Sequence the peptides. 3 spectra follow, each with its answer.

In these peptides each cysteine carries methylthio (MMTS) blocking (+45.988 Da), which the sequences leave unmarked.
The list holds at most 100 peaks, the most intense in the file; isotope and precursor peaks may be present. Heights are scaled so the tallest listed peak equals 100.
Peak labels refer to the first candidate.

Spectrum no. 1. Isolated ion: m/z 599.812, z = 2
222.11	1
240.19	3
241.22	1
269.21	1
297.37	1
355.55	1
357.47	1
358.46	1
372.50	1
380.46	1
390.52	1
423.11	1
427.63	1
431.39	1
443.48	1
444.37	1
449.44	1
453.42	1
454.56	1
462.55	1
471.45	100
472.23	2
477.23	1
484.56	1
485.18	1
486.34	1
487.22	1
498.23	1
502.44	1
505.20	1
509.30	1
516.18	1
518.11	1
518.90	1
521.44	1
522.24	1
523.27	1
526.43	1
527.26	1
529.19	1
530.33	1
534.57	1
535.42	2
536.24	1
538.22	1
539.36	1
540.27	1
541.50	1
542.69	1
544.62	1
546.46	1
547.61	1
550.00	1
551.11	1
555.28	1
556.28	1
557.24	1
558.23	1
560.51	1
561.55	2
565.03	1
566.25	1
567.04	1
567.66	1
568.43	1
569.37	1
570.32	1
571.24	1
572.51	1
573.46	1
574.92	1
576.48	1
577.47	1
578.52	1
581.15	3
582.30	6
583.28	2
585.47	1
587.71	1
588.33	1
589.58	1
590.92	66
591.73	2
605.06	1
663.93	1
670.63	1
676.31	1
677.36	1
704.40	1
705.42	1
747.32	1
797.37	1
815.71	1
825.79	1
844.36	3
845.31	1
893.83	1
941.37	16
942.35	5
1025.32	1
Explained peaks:
- b2-H2O, 240.19
- y10^2+, 471.45
- y11^2+, 535.42
- p-H2O^2+, 590.92
- y9, 844.36
- y9 13C, 845.31
- y10, 941.37
- y10 13C, 942.35
Peptide call: EKPPAAQSSGAR, fairly confident, 90%
Formula: C49H83N17O18
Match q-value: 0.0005
Source protein: Uncharacterized protein (BEMITA_LOCUS8609, A0A9P0AFT7)
Residues: 482-493
Taxon: Bemisia tabaci

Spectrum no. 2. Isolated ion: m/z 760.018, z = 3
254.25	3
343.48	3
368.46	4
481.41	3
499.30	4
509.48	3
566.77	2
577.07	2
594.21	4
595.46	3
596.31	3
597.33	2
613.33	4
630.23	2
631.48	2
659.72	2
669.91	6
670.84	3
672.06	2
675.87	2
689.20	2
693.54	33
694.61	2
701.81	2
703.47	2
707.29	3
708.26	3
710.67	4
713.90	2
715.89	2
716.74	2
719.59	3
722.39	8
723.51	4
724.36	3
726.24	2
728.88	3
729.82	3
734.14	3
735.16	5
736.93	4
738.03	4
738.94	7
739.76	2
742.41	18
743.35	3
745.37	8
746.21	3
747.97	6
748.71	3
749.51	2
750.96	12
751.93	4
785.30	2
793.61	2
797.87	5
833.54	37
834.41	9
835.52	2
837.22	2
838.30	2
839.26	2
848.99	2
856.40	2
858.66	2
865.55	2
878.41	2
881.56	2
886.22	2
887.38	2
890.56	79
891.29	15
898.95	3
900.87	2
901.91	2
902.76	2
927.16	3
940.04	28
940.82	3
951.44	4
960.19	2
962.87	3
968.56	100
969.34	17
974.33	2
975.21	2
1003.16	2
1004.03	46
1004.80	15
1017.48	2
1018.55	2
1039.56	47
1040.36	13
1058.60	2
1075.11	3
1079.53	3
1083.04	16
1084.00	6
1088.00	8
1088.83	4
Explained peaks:
- b6, 499.30
- b7, 613.33
- y19^3+, 693.54
- y14^2+, 833.54
- y7, 878.41
- y15^2+, 890.56
- y16^2+, 940.04
- y17^2+, 968.56
- y18^2+, 1004.03
- y19^2+, 1039.56
- y20^2+, 1083.04
Peptide call: LSAAGVNPYDLSVIDHSNCEK, confident, 99%
Formula: C96H152N26O34S2
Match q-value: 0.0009
Source protein: Apolipoprotein D (BEMITA_LOCUS13131, A0A9P0CCE7)
Residues: 180-200
Taxon: Bemisia tabaci

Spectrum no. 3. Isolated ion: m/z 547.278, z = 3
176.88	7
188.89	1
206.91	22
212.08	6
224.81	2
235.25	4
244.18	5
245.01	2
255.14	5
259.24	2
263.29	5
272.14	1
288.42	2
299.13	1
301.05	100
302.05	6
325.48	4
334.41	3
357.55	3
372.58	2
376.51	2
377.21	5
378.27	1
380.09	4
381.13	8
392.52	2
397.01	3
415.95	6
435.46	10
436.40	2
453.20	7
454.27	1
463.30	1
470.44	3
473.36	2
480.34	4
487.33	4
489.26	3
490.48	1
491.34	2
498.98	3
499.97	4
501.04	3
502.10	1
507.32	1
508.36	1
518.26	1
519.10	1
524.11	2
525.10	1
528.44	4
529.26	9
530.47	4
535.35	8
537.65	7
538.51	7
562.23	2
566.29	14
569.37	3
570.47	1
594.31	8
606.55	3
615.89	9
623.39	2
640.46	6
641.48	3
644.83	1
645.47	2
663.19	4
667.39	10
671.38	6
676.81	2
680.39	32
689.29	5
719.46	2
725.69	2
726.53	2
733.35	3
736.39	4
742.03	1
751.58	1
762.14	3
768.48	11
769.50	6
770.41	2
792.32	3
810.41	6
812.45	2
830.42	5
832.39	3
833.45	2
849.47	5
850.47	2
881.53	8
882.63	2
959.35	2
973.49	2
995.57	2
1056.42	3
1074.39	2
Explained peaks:
- a2, 235.25
- b2, 263.29
- y3, 435.46
- y3 13C, 436.40
- b4, 491.34
- b5, 562.23
- y4, 566.29
- y10-H2O^2+, 615.89
- y5, 667.39
- y11-H2O^2+, 680.39
- b7, 810.41
- y6, 830.42
- b9, 1074.39
Peptide call: VYEVATFYTMFIR, confident, 99%
Formula: C79H114N16O20S
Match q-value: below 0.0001
Source protein: Thioredoxin-like protein (tlp, A0A2H4GDD2)
Residues: 104-116
Taxon: Bemisia tabaci

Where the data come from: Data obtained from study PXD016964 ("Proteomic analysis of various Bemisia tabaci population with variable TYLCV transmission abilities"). Origin (species): Bemisia tabaci. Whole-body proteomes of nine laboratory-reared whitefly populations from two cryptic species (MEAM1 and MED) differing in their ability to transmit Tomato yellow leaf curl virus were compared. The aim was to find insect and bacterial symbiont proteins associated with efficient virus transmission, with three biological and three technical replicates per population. Recorded for this sample: material: whole adult insects; medium: cotton seedlings. Protein cleavage by trypsin. The instrument was LTQ Orbitrap Velos. Fragment tolerance: 0.5 m/z.